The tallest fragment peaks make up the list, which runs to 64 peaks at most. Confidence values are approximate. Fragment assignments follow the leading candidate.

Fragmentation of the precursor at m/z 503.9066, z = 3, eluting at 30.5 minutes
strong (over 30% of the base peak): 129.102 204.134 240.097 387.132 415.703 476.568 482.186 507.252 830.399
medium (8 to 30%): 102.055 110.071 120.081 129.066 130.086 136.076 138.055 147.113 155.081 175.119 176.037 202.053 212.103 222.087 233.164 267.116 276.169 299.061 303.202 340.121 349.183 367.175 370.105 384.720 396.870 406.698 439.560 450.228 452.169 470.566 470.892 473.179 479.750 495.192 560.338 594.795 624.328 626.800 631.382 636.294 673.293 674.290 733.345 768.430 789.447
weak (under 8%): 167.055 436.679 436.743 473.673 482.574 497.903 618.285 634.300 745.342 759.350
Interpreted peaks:
102.06	a1
120.08	F immonium
175.12	y1
240.10	b2-H2O
349.18	y3
367.18	y7²⁺
387.13	b3-H2O
406.70	y8-H2O²⁺
415.70	y8²⁺
450.23	y4
479.75	y9²⁺
482.57	parent-CH4SO³⁺
497.90	parent-H2O³⁺
507.25	y5
618.29	y6-H2O
626.80	y11²⁺
636.29	y6
733.35	y7
759.35	b6-H2O
830.40	y8
Peptide candidates:
* EQM[Oxidation]FKPPEGTSSR: 99%
Precursor error: +3.3 ppm
Share of listed intensity explained: 39%
Residues the ladder does not order: E1-Q2, M3-F4

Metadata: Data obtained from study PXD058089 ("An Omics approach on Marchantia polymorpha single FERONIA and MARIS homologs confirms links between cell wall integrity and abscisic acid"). Taxonomy: Marchantia polymorpha. Recorded for this sample: run type: fraction series; material: thallus with rhizoids; pooled conditions: Tak-1, Tak-2, Mpfer-1, Mpmri-1; extract: strong cation exchange fractionation; fraction: SCX fraction 7. Cleavage enzyme: trypsin. Instrument = Q Exactive Plus; fragmentation = HCD.